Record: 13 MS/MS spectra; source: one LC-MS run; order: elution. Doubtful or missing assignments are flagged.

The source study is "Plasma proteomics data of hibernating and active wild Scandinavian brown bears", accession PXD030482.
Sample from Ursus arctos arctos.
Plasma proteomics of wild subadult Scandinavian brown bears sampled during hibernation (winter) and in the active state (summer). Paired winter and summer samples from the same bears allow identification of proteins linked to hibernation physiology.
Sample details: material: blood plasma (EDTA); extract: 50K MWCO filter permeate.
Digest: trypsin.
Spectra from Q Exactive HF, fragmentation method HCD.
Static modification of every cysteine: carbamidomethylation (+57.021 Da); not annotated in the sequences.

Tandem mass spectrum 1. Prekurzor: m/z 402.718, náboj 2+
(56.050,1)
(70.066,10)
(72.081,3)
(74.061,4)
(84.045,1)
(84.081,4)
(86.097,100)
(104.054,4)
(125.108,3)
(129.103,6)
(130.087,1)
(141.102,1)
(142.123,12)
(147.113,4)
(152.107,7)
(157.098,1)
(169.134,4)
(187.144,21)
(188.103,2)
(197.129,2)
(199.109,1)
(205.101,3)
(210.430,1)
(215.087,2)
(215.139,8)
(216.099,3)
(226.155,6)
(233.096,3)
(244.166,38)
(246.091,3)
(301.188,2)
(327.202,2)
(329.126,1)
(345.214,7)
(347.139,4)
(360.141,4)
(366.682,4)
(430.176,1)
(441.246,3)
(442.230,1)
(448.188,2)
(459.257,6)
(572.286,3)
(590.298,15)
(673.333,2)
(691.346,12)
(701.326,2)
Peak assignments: y1 +K at 147.113; y2 +P at 244.166; y3 +T at 345.214; y4 +N at 459.257; y5 +M at 590.298; y6 +T at 691.346; b2 +LT at 215.139; y1-18 at 129.103; y1-17 at 130.087; y2-18 at 226.155; y3-18 at 327.202; y4-18 at 441.246; y4-17 at 442.230; y5-18 at 572.286; y6-18 at 673.333; b2-18 at 197.129; a2 at 187.144; NT-28 internal at 188.103; TP internal at 199.109; TM-28 internal at 205.101; TM-18 internal at 215.087; NT internal at 216.099; TM internal at 233.096; MN internal at 246.091; TMN-18 internal at 329.126; TMN internal at 347.139; TMNT internal at 448.188; imm P at 70.066; imm T at 74.061; imm K-17 at 84.081; imm L/I at 86.097; imm M at 104.054
Best hit: LTMNTPK
Posterior probability: 0.99
Could also be: none in contention
Backbone bonds with an ion: 6 of 6
Order not shown by the fragments: none

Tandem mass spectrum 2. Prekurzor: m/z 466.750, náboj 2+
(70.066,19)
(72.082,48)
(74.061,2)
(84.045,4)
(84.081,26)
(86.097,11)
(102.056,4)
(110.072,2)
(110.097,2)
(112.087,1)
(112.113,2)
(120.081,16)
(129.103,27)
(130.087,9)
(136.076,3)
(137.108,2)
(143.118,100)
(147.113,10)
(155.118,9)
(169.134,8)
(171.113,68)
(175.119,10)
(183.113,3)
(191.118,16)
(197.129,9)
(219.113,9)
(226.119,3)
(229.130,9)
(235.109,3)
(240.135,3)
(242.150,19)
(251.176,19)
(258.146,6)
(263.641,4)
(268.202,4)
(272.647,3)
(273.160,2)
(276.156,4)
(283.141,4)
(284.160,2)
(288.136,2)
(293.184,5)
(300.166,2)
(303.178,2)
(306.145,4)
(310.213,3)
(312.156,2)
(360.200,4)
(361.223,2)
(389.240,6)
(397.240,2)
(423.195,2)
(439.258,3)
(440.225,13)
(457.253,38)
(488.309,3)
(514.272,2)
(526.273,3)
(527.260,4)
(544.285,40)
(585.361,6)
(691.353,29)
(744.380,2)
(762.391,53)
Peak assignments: y1 +R at 175.119; y2 +Q at 303.178; y3 +G at 360.200; y4 +P at 457.253; y4(2+) at 229.130; y5 +S at 544.285; y5(2+) at 272.647; y6 +F at 691.353; y7 +A at 762.391; b2 +AV at 171.113; b3 +A at 242.150; y4-17 at 440.225; y5-18 at 526.273; y5-17 at 527.260; y5-18(2+) at 263.641; y7-18 at 744.380; a2 at 143.118; AF-28 internal at 191.118; AF internal at 219.113; FS internal at 235.109; PGQ internal at 283.141; AFS-18 internal at 288.136; AFS internal at 306.145; imm P at 70.066; imm V at 72.082; imm Q-17 at 84.045; imm R-17 at 112.087; imm F at 120.081
Best hit: AVAFSPGQR
Posterior probability: 0.99
Could also be: none in contention
Backbone bonds with an ion: 7 of 8
Order not shown by the fragments: A1-V2

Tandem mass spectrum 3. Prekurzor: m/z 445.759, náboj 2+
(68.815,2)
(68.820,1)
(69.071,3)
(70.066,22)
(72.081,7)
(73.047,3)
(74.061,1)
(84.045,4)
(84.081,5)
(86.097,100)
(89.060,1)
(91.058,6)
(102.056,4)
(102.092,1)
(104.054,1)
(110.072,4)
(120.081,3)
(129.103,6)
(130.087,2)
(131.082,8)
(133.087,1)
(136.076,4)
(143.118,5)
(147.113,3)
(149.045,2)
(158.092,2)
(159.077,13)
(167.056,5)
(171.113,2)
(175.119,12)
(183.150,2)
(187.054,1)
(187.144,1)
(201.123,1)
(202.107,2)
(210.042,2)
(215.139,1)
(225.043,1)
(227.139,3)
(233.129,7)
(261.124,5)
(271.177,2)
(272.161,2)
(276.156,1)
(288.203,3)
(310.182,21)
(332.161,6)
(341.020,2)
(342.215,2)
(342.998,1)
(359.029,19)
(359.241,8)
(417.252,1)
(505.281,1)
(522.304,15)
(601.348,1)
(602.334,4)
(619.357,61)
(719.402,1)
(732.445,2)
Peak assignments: none made
Best hit: no reliable match

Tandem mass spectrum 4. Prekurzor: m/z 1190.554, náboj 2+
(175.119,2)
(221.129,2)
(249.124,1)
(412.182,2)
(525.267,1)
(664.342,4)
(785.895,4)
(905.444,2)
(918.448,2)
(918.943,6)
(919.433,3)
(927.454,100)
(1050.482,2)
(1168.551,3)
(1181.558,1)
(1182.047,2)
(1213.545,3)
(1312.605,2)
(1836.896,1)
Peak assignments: y1 +R at 175.119; y6 at 664.342; y13(2+) at 785.895; y16(2+) +PGE at 927.454; b2 +TF at 249.124; y9-17 at 1050.482; y10-17 at 1213.545; y11-17 at 1312.605; y16-18(2+) at 918.448; y16-17(2+) at 918.943; a2 at 221.129; precursor-18(2+) at 1181.558; precursor-17(2+) at 1182.047; PGEQ internal at 412.182; PGEQI internal at 525.267
Best hit: TFYDPGEQIVYSCRPGYTAR
Posterior probability: 0.90
Could also be: none in contention
Backbone bonds with an ion: 5 of 19
Order not shown by the fragments: T1-F2, Y3-D4, P5-E7, Q8-R14, P15-A19

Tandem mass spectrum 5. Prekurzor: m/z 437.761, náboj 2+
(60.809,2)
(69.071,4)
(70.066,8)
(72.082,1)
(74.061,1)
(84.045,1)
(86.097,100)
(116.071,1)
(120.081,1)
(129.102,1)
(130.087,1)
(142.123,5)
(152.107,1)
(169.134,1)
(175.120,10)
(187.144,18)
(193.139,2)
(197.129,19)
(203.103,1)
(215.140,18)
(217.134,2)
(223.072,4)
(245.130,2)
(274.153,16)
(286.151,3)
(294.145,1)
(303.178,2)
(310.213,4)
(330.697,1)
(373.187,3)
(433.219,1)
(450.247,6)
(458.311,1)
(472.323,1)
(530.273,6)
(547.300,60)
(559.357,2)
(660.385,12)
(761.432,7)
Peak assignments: y1 +R at 175.120; y2 +Q at 303.178; y3 +F at 450.247; y4 +P at 547.300; y4(2+) at 274.153; y5 +I at 660.385; y5(2+) at 330.697; y6 +T at 761.432; b2 +IT at 215.140; y2-17 at 286.151; y3-17 at 433.219; y4-17 at 530.273; b2-18 at 197.129; b3-18 at 310.213; a2 at 187.144; PF-28 internal at 217.134; PF internal at 245.130; PFQ internal at 373.187; imm P at 70.066; imm T at 74.061; imm Q-17 at 84.045; imm L/I at 86.097; imm F at 120.081
Best hit: ITIPFQR
Posterior probability: 0.99
Could also be: none in contention
Backbone bonds with an ion: 6 of 6
Order not shown by the fragments: none

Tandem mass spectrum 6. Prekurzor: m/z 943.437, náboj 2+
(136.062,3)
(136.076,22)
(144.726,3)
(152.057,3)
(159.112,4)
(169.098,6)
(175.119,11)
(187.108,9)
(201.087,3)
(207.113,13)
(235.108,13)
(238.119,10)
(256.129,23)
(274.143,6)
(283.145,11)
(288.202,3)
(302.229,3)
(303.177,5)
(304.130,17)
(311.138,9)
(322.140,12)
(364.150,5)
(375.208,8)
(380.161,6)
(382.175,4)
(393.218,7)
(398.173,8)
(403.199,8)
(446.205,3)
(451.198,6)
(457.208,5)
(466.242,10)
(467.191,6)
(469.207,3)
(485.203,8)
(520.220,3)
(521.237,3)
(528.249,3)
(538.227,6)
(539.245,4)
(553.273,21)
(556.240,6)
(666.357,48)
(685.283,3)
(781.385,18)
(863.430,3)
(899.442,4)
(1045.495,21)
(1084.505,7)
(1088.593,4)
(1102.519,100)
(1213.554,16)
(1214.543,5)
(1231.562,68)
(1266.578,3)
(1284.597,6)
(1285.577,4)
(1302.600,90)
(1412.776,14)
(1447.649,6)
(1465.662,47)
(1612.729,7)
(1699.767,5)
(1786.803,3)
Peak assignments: y1 +R at 175.119; y2 +Q at 303.177; y3 +Y at 466.242; y4 +S at 553.273; y5 +L at 666.357; y6 +D at 781.385; y8 +TY at 1045.495; y9 +G at 1102.519; y10 +E at 1231.562; y11 +A at 1302.600; y12 +Y at 1465.662; y13 +F at 1612.729; y14 +S at 1699.767; y15 +S at 1786.803; b2 +VS at 187.108; b3 +S at 274.143; y9-18 at 1084.505; y10-18 at 1213.554; y10-17 at 1214.543; y11-18 at 1284.597; y11-17 at 1285.577; y12-18 at 1447.649; b2-18 at 169.098; b3-18 at 256.129; b4-18 at 403.199; a2 at 159.112; AE internal at 201.087; SF-28 internal at 207.113; SF internal at 235.108; FY-28 internal at 283.145; SSF-18 internal at 304.130; FY internal at 311.138; SSF internal at 322.140; YAE internal at 364.150; SFY-18 internal at 380.161; FYA internal at 382.175; SFY internal at 398.173; SFYA internal at 469.207; SSFY internal at 485.203; imm Y at 136.076
Best hit: VSSFYAEGTYDLSYQR
Posterior probability: 0.99
Could also be: none in contention
Backbone bonds with an ion: 14 of 15
Order not shown by the fragments: T9-Y10

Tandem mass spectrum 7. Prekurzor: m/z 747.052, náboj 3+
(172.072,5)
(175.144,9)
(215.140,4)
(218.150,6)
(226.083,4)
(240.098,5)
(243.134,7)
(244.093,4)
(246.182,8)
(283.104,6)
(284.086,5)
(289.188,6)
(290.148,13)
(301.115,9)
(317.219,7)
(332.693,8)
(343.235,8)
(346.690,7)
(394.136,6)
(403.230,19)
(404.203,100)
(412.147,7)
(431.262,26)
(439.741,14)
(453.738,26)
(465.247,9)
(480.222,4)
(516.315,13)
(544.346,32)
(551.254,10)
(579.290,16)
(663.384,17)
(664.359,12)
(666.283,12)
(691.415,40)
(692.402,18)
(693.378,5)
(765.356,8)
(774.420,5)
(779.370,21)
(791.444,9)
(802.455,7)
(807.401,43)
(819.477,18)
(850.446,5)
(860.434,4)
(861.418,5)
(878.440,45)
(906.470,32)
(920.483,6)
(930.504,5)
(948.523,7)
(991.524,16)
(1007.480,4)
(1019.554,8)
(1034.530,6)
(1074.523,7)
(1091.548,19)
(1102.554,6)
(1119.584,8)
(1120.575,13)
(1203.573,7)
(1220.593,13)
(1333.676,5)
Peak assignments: none made
Best hit: no confident match

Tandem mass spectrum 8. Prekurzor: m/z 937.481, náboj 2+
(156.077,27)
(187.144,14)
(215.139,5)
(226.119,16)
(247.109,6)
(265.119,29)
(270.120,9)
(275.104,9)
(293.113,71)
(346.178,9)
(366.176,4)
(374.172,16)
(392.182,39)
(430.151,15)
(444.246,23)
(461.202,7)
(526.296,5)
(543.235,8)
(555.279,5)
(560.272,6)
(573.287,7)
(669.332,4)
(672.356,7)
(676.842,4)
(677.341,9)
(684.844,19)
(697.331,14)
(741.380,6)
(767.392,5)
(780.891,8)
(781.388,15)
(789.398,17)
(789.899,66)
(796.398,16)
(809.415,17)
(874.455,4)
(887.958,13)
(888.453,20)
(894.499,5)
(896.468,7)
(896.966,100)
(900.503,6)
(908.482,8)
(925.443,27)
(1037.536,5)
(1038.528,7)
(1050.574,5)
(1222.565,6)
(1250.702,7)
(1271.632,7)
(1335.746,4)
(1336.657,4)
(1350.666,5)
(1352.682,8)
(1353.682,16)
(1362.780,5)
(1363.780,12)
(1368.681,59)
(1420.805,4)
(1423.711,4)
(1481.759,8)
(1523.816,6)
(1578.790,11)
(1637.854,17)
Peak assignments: none made
Best hit: none found

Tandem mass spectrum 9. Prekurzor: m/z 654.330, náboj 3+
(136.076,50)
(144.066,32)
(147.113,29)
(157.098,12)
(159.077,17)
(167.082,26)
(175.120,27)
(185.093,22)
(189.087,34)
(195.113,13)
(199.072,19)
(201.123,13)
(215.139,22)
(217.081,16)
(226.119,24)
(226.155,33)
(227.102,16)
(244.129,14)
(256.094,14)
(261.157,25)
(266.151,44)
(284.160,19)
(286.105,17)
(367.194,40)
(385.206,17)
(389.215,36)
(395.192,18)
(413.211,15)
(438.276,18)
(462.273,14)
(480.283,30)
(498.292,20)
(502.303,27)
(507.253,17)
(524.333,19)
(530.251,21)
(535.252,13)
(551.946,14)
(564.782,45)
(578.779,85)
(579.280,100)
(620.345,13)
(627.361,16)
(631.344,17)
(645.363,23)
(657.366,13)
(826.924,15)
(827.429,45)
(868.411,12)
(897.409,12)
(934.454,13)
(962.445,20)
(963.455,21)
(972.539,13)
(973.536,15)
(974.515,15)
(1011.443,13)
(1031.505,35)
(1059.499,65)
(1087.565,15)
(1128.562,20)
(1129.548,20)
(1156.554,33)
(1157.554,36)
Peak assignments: y1 +K at 147.113; y2 +N at 261.157; y4 +GA at 389.215; y4(2+) at 195.113; y5 +L at 502.303; y6 +E at 631.344; y9 +SSE at 934.454; y10 +P at 1031.505; y11 +P at 1128.562; y11(2+) at 564.782; b2 +ST at 189.087; y2-17 at 244.129; y10-18(2+) at 507.253; PSV-18 internal at 266.151; PSV internal at 284.160; PSVTL internal at 498.292; PSVTLF internal at 645.363
Best hit: STPSVTLFPPSSEELGANK
Posterior probability: 0.90
Could also be: none in contention
Backbone bonds with an ion: 9 of 18
Order not shown by the fragments: S1-T2, P3-F8, S11-E13, G16-A17

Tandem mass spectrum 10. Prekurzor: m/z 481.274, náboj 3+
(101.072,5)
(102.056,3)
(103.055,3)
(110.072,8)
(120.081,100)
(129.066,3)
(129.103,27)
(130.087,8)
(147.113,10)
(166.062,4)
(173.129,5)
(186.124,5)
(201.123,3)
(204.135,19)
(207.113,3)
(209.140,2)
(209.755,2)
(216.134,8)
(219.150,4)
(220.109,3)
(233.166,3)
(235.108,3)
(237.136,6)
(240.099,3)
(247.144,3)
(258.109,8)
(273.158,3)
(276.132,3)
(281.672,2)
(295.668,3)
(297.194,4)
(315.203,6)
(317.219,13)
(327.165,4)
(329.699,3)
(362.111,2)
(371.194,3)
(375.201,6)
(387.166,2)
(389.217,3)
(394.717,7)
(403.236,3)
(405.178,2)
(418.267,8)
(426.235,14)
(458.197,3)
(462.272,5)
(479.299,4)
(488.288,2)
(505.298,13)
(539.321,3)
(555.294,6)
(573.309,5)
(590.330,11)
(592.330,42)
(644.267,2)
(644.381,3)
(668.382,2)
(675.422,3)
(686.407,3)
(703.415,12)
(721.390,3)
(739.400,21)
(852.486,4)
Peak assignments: y1 +K at 147.113; y2 +G at 204.135; y3 +L at 317.219; y4 +T at 418.267; y5 +S at 505.298; y6 +S at 592.330; y7 +F at 739.400; y8 +L at 852.486; b2 +SK at 216.134; b3 +V at 315.203; b4 +F at 462.272; b5 +Q at 590.330; b5(2+) at 295.668; b6 +L at 703.415; y1-18 at 129.103; y1-17 at 130.087; y2-18 at 186.124; y4-17(2+) at 201.123; y7-18 at 721.390; b3-18 at 297.194; b5-17 at 573.309; a6 at 675.422; FS-28 internal at 207.113; VF-28 internal at 219.150; FS internal at 235.108; VF internal at 247.144; FQ internal at 276.132; VFQ internal at 375.201; FQL internal at 389.217; VFQL internal at 488.288; imm Q at 101.072; imm F at 120.081
Best hit: SKVFQLFSSTLGK
Posterior probability: 0.99
Could also be: none in contention
Backbone bonds with an ion: 11 of 12
Order not shown by the fragments: S1-K2

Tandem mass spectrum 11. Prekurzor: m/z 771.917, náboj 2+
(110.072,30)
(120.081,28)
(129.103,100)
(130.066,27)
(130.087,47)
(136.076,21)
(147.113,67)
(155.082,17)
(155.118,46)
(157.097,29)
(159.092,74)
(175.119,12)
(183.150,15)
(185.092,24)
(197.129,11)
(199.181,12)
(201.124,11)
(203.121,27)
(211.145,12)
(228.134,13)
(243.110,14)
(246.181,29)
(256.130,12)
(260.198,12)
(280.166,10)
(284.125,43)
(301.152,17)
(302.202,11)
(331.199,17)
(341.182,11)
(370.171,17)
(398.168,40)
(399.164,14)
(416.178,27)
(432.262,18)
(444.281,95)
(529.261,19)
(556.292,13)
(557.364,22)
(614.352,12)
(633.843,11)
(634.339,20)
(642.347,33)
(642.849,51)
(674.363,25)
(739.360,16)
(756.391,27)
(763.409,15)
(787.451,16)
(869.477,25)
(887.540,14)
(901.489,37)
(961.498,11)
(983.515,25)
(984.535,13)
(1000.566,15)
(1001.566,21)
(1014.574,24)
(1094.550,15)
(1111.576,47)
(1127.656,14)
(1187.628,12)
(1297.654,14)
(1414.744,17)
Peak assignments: y1 +K at 147.113; y2 +V at 246.181; y3 +W at 432.262; y5 +NQ at 674.363; y6 +I at 787.451; y7 +N at 901.489; y8 +L at 1014.574; y9 +L at 1127.656; y12 +GDD at 1414.744; b3 +KGD at 301.152; b4 +D at 416.178; b5 +L at 529.261; b6 +L at 642.347; b7 +N at 756.391; b8 +I at 869.477; b9 +N at 983.515; b10 +Q at 1111.576; b10(2+) at 556.292; b11 +W at 1297.654; y1-18 at 129.103; y1-17 at 130.087; b3-17 at 284.125; b4-18 at 398.168; b7-17 at 739.360; b10-17 at 1094.550; a6 at 614.352; precursor-17(2+) at 763.409; LN internal at 228.134; NQ internal at 243.110; imm W at 159.092
Best hit: KGDDLLNINQWVK
Posterior probability: 0.99
Could also be: none in contention
Backbone bonds with an ion: 11 of 12
Order not shown by the fragments: G2-D3

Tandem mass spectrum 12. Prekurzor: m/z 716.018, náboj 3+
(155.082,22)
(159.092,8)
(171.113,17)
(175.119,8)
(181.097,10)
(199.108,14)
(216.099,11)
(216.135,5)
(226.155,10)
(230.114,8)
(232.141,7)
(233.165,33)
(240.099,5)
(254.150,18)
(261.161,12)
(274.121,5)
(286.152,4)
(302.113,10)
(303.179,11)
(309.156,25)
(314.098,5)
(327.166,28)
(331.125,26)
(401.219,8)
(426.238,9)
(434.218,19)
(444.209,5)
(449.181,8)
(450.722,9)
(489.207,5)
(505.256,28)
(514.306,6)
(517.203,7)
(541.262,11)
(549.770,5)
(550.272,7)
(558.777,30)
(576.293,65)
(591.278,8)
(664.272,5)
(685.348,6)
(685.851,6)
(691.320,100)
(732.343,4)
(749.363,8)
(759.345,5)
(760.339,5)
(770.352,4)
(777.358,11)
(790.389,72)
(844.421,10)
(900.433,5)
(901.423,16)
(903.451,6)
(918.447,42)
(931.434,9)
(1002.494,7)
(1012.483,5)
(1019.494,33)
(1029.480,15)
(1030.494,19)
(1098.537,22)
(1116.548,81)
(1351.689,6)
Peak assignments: y1 +R at 175.119; y2 +G at 232.141; y3 +A at 303.179; y4 +M at 434.218; y5 +A at 505.256; y6 +A at 576.293; y7 +D at 691.320; y8 +V at 790.389; y9 +Q at 918.447; y10 +T at 1019.494; y11 +P at 1116.548; y11(2+) at 558.777; y14(2+) +PGV at 685.348; b2 +FI at 261.161; b5 +SQD at 591.278; b6 +W at 777.358; b8 +PG at 931.434; b9 +V at 1030.494; y3-17 at 286.152; y9-18 at 900.433; y9-17 at 901.423; y9-18(2+) at 450.722; y11-18 at 1098.537; y11-18(2+) at 549.770; y14-18 at 1351.689; b6-18 at 759.345; b9-18 at 1012.483; a2 at 233.165; a6 at 749.363; PG internal at 155.082; PT-28 internal at 171.113; PT-18 internal at 181.097; PT internal at 199.108; SQ internal at 216.099; TQ internal at 230.114; PGV internal at 254.150; AAM internal at 274.121; DW internal at 302.113; PTQ-18 internal at 309.156; PTQ internal at 327.166; SQD internal at 331.125; VPTQ internal at 426.238; ISQD internal at 444.209; SQDW internal at 517.203; PTQVD internal at 541.262; imm W at 159.092; y11-18(2+) 13C at 550.272; y14(2+) 13C at 685.851
Best hit: FISQDWPGVPTQVDAAMAGR
Posterior probability: 0.99
Could also be: none in contention
Backbone bonds with an ion: 15 of 19
Order not shown by the fragments: F1-I2, S3-D5, P7-G8

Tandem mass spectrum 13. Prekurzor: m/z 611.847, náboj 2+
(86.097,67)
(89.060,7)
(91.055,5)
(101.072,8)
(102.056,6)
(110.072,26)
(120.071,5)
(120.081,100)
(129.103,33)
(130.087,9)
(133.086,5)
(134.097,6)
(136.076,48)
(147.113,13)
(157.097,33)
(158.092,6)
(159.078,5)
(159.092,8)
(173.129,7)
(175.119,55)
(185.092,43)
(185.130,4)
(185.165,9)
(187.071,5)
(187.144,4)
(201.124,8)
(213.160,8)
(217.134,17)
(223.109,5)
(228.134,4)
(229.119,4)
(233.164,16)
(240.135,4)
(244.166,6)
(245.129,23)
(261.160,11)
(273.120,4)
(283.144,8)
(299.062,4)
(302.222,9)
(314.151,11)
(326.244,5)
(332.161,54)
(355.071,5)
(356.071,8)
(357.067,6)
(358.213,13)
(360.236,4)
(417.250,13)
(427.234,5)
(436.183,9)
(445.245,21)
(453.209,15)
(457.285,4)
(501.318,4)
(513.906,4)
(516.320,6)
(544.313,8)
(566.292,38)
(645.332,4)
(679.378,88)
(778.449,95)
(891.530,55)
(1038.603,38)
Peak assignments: none made
Best hit: no peptide assigned